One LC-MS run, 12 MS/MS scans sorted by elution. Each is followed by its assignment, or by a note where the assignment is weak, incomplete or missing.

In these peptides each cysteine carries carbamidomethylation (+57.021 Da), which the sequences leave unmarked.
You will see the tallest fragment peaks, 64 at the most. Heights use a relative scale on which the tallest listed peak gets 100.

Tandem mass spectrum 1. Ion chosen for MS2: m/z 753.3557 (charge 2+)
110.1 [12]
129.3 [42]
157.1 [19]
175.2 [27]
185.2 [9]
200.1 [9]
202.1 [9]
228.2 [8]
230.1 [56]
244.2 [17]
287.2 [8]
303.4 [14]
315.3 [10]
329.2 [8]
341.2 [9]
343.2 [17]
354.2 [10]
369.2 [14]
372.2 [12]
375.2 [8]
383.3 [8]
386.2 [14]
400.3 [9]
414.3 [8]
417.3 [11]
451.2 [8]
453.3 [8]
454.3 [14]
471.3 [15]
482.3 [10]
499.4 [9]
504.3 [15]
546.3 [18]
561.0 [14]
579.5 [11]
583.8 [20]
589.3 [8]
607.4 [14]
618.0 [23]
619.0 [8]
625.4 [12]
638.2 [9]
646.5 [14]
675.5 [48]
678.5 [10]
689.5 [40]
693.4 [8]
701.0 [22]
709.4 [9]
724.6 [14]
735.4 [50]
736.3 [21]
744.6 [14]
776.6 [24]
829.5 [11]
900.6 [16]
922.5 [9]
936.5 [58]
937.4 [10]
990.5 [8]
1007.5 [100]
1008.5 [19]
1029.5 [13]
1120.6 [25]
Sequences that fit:
1) GVN(deam)NIACTEENKR - 60%
2) GVNN(deam)IACTEENKR - 35%
Explained peaks for the first candidate: {"175.2": "y1+", "303.4": "y2+", "417.3": "y3+", "546.3": "y4+", "675.5": "y5+", "776.6": "y6+", "936.5": "y7+", "1007.5": "y8+", "504.3": "y8++", "1120.6": "y9+", "561.0": "y9++", "618.0": "y10++", "157.1": "b2+", "386.2": "b4+", "499.4": "b5+", "990.5": "y8-NH3+", "369.2": "b4-NH3+", "482.3": "b5-NH3+", "129.3": "a2+", "244.2": "a3+", "471.3": "a5+", "744.6": "prec-H2O++", "937.4": "y7+ isotope", "1008.5": "y8+ isotope"}

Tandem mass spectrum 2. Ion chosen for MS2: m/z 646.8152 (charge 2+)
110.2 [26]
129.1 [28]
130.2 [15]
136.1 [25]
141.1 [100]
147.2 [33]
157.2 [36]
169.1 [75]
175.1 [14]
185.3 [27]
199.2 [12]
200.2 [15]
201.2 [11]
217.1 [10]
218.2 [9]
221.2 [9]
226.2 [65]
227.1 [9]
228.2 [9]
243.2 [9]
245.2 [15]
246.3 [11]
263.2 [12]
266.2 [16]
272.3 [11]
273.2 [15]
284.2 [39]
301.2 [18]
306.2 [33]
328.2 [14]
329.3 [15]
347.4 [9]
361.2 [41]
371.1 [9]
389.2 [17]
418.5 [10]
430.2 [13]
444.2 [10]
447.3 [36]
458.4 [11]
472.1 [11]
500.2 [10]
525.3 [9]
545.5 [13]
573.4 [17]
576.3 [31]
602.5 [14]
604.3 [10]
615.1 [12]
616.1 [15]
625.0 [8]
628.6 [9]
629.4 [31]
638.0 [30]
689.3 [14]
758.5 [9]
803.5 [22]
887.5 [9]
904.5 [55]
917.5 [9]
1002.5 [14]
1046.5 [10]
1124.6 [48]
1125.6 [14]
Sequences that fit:
1) (+26)-AAGYTNIEYHK - 85%
Error: -3.0 ppm
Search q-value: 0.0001
Explained peaks: {"147.2": "y1+", "284.2": "y2+", "447.3": "y3+", "576.3": "y4+", "689.3": "y5+", "803.5": "y6+", "904.5": "y7+", "1124.6": "y9+", "169.1": "b2+", "226.2": "b3+", "389.2": "b4+", "604.3": "b6+", "129.1": "y1-H2O+", "266.2": "y2-H2O+", "430.2": "y3-NH3+", "887.5": "y7-NH3+", "141.1": "a2+", "638.0": "prec-H2O++", "110.2": "H immonium", "136.1": "Y immonium", "1125.6": "y9+ isotope"}

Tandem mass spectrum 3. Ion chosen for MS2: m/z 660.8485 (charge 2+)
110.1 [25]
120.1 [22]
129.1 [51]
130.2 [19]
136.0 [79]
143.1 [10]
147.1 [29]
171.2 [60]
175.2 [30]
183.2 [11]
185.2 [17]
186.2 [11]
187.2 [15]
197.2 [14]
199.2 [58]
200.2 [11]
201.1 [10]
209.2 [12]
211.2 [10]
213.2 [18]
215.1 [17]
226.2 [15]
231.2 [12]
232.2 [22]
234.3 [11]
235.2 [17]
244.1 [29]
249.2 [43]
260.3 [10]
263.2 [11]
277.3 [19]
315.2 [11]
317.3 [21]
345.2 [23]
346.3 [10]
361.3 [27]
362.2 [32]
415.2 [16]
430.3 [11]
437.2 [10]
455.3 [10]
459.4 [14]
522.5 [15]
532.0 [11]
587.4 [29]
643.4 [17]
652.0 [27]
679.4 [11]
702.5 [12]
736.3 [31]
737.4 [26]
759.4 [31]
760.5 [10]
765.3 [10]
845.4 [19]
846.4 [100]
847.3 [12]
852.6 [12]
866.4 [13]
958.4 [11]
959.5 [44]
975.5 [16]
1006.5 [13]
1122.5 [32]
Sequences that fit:
1) VVYLSGN(deam)QNIGR - 90%
2) VVYLSGNQ(deam)NIGR - 5%
Error: -0.7 ppm
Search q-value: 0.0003
Explained peaks for the first candidate: {"175.2": "y1+", "232.2": "y2+", "345.2": "y3+", "459.4": "y4+", "587.4": "y5+", "702.5": "y6+", "759.4": "y7+", "846.4": "y8+", "959.5": "y9+", "1122.5": "y10+", "199.2": "b2+", "362.2": "b3+", "215.1": "y2-NH3+", "845.4": "b8-NH3+", "958.4": "b9-H2O+", "171.2": "a2+", "652.0": "prec-H2O++", "136.0": "Y immonium", "760.5": "y7+ isotope", "847.3": "y8+ isotope"}

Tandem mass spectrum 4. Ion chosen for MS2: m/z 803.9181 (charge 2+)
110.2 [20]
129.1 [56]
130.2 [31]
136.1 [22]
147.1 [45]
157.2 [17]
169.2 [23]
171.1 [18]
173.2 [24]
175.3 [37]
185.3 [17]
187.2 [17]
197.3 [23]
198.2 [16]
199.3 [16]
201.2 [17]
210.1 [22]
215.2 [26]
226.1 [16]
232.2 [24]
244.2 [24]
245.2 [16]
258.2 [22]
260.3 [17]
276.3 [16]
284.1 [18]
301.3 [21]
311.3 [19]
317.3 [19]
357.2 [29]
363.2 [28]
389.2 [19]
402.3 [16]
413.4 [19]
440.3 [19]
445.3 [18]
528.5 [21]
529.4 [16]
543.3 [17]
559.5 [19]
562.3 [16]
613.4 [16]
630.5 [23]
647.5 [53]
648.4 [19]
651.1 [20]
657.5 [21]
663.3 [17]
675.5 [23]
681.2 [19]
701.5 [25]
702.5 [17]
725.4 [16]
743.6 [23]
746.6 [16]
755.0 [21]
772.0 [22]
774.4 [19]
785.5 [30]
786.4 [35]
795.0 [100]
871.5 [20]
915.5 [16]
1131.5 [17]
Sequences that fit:
1) RLQGMDLTSAGLSEK isolated at M+1 - 75%
Explained peaks: {"147.1": "y1+", "276.3": "y2+", "363.2": "y3+", "701.5": "b6+", "915.5": "b8+", "258.2": "y2-H2O+", "774.4": "y8-H2O+", "129.1": "a1+"}

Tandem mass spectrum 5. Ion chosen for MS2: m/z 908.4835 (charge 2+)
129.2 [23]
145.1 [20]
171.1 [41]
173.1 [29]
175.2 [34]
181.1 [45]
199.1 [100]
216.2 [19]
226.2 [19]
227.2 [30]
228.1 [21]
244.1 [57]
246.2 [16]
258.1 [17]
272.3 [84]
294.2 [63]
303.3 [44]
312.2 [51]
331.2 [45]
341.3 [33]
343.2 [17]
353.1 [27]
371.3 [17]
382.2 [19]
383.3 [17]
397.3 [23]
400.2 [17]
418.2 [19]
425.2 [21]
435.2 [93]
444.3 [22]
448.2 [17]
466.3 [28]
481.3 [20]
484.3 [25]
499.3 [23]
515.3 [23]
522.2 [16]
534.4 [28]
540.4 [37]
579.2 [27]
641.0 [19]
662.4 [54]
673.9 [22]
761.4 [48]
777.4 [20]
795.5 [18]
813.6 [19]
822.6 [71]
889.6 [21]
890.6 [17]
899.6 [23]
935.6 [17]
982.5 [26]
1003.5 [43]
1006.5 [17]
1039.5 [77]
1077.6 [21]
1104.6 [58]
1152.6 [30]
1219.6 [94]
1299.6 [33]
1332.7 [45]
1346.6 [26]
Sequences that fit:
1) ATPTLLDTNQVQVYPR - 99%
Error: -0.1 ppm
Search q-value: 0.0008
Explained peaks: {"175.2": "y1+", "272.3": "y2+", "435.2": "y3+", "534.4": "y4+", "662.4": "y5+", "761.4": "y6+", "889.6": "y7+", "1003.5": "y8+", "1104.6": "y9+", "1219.6": "y10+", "1332.7": "y11+", "822.6": "y14++", "173.1": "b2+", "371.3": "b4+", "484.3": "b5+", "418.2": "y3-NH3+", "353.1": "b4-H2O+", "466.3": "b5-H2O+", "795.5": "b8-H2O+", "145.1": "a2+", "343.2": "a4+", "813.6": "y14-H2O++ or b8+", "899.6": "prec-H2O++"}

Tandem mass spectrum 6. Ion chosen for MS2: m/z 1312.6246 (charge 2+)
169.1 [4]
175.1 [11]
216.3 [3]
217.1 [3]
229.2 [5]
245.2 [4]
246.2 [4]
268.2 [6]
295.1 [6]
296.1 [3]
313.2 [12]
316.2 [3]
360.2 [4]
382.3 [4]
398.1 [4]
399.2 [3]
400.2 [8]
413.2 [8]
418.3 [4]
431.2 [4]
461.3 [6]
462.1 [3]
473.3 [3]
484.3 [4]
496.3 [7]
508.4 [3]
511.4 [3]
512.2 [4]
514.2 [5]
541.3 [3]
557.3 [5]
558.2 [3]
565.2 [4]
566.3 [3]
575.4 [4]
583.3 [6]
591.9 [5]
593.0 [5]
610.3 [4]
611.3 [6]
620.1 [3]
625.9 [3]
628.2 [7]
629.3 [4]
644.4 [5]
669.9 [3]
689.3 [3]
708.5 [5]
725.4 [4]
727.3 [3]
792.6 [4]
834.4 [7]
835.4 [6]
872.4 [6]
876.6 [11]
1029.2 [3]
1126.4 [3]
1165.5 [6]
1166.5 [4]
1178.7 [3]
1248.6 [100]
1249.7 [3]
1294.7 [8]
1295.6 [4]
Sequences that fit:
1) VESPTNPFPAVGFDSEDSTNATGKR isolated at M+1 - 98%
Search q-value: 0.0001
Explained peaks: {"175.1": "y1+", "360.2": "y3+", "461.3": "y4+", "834.4": "y8+", "1165.5": "y11+", "876.6": "y17++", "229.2": "b2+", "316.2": "b3+", "413.2": "b4+", "514.2": "b5+", "628.2": "b6+", "725.4": "b7+", "872.4": "b8+", "496.3": "b5-H2O+", "610.3": "b6-H2O+", "611.3": "b6-NH3+", "708.5": "b7-NH3+", "1178.7": "b12-H2O+", "1166.5": "y11+ isotope"}

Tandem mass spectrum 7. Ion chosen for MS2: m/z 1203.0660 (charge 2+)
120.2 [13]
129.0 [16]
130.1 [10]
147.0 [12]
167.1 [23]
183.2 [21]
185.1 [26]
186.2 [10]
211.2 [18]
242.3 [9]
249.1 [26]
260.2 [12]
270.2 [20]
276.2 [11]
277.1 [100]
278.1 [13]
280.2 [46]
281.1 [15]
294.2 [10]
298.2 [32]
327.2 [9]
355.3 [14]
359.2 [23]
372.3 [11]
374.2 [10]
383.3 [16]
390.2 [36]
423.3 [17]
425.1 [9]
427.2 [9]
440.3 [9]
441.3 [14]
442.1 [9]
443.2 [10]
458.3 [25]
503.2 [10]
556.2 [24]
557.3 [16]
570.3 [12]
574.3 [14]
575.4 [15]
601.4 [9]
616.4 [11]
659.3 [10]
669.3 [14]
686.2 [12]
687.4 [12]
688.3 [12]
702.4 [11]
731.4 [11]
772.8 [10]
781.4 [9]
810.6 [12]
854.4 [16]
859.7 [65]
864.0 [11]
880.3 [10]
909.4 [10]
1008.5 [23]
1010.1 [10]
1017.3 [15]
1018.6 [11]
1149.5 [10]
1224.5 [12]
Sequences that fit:
1) FELPSIPENCGHNAHMFYIK isolated at M+1 - 95%
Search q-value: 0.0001
Explained peaks: {"147.0": "y1+", "260.2": "y2+", "423.3": "y3+", "570.3": "y4+", "909.4": "y7+", "859.7": "y14++", "277.1": "b2+", "390.2": "b3+", "574.3": "b5+", "687.4": "b6+", "242.3": "y2-H2O+", "372.3": "b3-H2O+", "556.2": "b5-H2O+", "669.3": "b6-H2O+", "249.1": "a2+", "659.3": "a6+"}

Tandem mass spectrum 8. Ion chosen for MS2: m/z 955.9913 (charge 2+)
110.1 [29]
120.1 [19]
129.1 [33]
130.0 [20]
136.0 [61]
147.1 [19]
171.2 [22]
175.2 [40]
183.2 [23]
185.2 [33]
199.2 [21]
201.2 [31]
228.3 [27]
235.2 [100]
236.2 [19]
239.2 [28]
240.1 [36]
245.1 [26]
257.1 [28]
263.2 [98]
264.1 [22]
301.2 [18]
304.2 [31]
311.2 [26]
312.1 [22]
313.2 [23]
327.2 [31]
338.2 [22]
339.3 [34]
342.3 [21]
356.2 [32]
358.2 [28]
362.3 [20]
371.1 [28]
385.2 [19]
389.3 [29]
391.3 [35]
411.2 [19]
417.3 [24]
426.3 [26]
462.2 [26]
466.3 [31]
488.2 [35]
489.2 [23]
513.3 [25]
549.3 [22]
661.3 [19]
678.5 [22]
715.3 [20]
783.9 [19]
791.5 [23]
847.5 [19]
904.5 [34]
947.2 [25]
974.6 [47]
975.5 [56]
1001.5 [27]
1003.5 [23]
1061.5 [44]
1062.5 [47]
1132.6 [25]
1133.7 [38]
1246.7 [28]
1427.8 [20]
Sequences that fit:
1) YVVNGMLASPSLQ(deam)SAMIK isolated at M+1 - 90%
Explained peaks: {"147.1": "y1+", "391.3": "y3+", "462.2": "y4+", "549.3": "y5+", "791.5": "y7+", "975.5": "y9+", "488.2": "y9++", "1062.5": "y10+", "1133.7": "y11+", "1246.7": "y12+", "263.2": "b2+", "362.3": "b3+", "129.1": "y1-H2O+", "661.3": "y6-NH3+", "245.1": "b2-H2O+", "235.2": "a2+"}

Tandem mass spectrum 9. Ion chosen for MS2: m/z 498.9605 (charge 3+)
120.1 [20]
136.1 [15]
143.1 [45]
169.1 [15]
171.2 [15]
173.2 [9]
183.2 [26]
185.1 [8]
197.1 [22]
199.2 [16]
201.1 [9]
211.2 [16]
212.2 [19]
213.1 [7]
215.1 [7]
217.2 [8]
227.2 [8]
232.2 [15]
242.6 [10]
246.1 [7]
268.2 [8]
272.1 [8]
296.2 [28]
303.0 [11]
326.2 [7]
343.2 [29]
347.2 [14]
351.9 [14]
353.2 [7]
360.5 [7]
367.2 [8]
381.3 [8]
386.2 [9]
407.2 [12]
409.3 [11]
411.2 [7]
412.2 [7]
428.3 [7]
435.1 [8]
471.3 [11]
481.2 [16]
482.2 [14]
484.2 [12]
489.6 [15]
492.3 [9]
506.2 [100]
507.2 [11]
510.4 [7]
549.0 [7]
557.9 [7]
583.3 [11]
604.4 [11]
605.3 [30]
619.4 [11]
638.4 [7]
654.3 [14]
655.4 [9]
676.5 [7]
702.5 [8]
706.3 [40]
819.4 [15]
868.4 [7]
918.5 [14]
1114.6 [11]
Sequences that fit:
1) GLPIPVVITVYAD(-h2o)R - 90%
Error: -0.6 ppm
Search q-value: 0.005
Explained peaks: {"272.1": "y2+", "343.2": "y3+", "506.2": "y4+", "605.3": "y5+", "706.3": "y6+", "819.4": "y7+", "918.5": "y8+", "1114.6": "y10+", "557.9": "y10++", "171.2": "b2+", "268.2": "b3+", "381.3": "b4+", "676.5": "b7+", "326.2": "y3-NH3+", "549.0": "y10-H2O++", "143.1": "a2+", "353.2": "a4+", "136.1": "Y immonium", "507.2": "y4+ isotope"}

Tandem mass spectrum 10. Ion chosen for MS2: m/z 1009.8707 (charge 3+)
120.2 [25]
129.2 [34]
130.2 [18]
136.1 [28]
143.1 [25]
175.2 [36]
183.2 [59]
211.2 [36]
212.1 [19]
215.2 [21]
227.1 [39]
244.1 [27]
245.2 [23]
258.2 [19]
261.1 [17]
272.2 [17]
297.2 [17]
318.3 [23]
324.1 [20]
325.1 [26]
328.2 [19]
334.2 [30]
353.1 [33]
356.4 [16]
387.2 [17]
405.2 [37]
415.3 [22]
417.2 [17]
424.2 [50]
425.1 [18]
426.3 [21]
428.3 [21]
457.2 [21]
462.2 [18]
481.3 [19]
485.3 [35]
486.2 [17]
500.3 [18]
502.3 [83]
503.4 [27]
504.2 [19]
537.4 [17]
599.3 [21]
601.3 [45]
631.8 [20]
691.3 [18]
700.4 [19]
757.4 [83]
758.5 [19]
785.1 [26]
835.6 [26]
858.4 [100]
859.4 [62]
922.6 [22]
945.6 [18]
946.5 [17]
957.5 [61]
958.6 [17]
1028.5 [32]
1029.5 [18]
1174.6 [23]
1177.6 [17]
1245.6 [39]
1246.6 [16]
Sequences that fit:
1) ELGEGVHSINWVRLPPEIREDVDVLR - 85%
Error: -1.2 ppm
Explained peaks: {"175.2": "y1+", "387.2": "y3+", "502.3": "y4+", "601.3": "y5+", "405.2": "b8++", "922.6": "b9+", "957.5": "b17++", "835.6": "b15-H2O++", "272.2": "a3+", "215.2": "a2+ or b4++", "503.4": "y4+ isotope"}

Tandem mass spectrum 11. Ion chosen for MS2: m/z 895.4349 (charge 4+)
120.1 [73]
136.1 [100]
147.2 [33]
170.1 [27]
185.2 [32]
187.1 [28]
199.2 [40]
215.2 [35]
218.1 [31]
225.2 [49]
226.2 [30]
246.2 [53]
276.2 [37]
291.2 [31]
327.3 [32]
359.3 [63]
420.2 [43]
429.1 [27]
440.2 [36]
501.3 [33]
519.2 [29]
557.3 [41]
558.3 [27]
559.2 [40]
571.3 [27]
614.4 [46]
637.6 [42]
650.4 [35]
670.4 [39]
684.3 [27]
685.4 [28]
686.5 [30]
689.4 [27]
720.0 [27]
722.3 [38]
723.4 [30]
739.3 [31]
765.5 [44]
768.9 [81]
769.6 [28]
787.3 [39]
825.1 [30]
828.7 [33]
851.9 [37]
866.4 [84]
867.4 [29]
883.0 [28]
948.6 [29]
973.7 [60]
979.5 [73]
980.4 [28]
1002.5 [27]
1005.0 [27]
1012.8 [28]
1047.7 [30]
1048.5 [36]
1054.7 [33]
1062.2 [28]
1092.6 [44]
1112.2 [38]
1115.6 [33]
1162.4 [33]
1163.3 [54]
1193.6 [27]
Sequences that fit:
1) TPGAIMLGGGNPAHIPAM(ox)QDYFQTLLTDMVESGK isolated at M+2 - 95%
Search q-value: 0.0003
Explained peaks: {"147.2": "y1+", "291.2": "y3+", "420.2": "y4+", "519.2": "y5+", "650.4": "y6+", "765.5": "y7+", "866.4": "y8+", "979.5": "y9+", "1092.6": "y10+", "1193.6": "y11+", "199.2": "b2+", "327.3": "b4+", "440.2": "b5+", "571.3": "b6+", "684.3": "b7+", "851.9": "b18++", "973.7": "b20++", "187.1": "y2-NH3+", "1002.5": "y17-H2O++", "1048.5": "b12-H2O+", "769.6": "b17-H2O++", "120.1": "F immonium", "136.1": "Y immonium", "867.4": "y8+ isotope", "980.4": "y9+ isotope"}

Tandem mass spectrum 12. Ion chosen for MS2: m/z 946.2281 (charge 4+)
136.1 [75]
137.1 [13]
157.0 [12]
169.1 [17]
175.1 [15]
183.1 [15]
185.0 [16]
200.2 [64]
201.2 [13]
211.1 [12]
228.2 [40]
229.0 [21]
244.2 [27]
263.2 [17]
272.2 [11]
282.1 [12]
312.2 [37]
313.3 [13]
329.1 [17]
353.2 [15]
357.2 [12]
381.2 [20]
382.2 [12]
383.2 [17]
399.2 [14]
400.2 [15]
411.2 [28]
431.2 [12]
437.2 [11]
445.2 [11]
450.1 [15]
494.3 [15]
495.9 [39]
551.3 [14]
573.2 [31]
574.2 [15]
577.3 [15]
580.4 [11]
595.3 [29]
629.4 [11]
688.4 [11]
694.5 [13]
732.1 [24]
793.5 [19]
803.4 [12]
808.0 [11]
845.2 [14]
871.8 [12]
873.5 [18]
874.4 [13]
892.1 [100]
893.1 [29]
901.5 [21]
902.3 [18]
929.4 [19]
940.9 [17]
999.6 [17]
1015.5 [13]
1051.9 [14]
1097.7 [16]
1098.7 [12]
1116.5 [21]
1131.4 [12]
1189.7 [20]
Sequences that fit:
1) GVQAM(ox)LDAVIDYLPSPVDVPAIN(deam)GILDDGKDTPAER - 55%
2) GVQ(deam)AM(ox)LDAVIDYLPSPVDVPAINGILDDGKDTPAER - 25%
Explained peaks for the first candidate: {"175.1": "y1+", "573.2": "y5+", "688.4": "y6+", "873.5": "y8+", "437.2": "y8++", "808.0": "y15++", "892.1": "y17++", "157.0": "b2+", "901.5": "b9+", "136.1": "Y immonium", "574.2": "y5+ isotope", "874.4": "y8+ isotope"}

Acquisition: Taxon: Salmonella phage SPN3US. Sample conditions: material: cells; medium: M9CA medium with glucose. The peptides come from proteins digested with trypsin. The instrument used was Orbitrap Fusion Lumos. Fragment m/z values are accurate only to about 0.5.